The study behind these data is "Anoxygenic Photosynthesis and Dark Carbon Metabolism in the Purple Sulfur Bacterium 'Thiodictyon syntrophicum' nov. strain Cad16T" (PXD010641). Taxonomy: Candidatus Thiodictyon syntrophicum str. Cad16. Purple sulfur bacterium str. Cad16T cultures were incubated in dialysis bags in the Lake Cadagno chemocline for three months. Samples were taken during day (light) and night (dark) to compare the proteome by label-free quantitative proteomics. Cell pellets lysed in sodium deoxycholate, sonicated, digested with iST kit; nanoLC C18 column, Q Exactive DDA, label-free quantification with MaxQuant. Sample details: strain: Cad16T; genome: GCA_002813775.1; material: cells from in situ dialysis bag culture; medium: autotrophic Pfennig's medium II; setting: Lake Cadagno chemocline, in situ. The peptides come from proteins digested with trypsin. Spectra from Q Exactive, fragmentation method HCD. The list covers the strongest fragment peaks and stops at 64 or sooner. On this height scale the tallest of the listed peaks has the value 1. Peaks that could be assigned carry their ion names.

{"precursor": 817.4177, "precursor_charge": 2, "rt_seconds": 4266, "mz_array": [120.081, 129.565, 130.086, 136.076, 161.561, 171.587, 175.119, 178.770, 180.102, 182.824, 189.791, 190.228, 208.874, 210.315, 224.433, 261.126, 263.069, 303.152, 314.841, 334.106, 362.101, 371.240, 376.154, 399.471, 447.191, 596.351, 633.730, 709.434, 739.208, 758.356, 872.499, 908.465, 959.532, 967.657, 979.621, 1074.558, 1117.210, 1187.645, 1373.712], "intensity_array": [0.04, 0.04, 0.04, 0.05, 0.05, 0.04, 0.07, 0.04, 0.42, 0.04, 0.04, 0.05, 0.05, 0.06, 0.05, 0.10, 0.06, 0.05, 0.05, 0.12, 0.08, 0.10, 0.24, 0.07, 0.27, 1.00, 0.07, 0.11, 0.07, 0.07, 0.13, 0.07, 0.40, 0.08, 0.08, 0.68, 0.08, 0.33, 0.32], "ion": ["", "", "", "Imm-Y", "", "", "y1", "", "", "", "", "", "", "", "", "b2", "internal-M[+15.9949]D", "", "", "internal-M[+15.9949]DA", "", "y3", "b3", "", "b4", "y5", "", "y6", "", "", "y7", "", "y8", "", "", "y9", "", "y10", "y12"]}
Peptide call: LM[+15.9949]DAIDSYIPQPVR
Confidence in the match: 99%
Chemical formula: C72H116N18O23S | Precursor error: +1.7 ppm | Explained intensity: 70% | Cleavages seen: 10 of 13 | Source protein: Elongation factor Tu (tuf, A0A2K8UDK2) | Observed mass: 1632.821 Da